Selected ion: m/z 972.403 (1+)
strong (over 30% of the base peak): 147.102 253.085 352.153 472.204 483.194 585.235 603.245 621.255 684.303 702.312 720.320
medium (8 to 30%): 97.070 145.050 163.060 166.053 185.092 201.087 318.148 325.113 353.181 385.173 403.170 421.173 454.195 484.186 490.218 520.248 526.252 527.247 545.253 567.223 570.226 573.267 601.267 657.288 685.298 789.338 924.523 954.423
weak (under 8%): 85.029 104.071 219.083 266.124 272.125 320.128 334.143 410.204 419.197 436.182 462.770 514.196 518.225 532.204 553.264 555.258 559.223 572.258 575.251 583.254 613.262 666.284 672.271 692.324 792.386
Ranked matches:
1. AETTSMVSM(+15.99) (prob. 99%)
Mods: oxidation on M9
Monoisotopic mass: 971.3940 Da
Share of listed intensity explained: 50%
Backbone bonds with an ion: 6 of 8
Protein: Programmed cell death protein 10 (PDCD10, Q9BUL8)
Protein's organism: Homo sapiens
Assigned peaks:
m/z 166.053: y(1)
m/z 201.087: b(2)
m/z 253.085: y(2)
m/z 318.148: internal-SMV
m/z 320.128: internal-TSM
m/z 334.143: y(3)-18
m/z 352.153: y(3)
m/z 385.173: b(4)-18
m/z 419.197: y(4)-64
m/z 421.173: internal-TTSM
m/z 472.204: b(5)-18
m/z 483.194: y(4)
m/z 490.218: b(5)
m/z 570.226: y(5)
m/z 603.245: b(6)-18
m/z 621.255: b(6)
m/z 692.324: a(7)
m/z 702.312: b(7)-18
m/z 720.320: b(7)
m/z 789.338: b(8)-18

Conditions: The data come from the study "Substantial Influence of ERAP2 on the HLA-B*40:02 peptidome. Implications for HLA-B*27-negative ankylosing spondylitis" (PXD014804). Derived from Homo sapiens. The sample: strain: HMy2.C1R transfected with HLA-B*40:02; material: B lymphoblastoid cells; extract: HLA class I-bound peptides (W6/32 immunoaffinity, acid elution). Peptides analyzed as is, no protease digest. Setup: Q Exactive, HCD.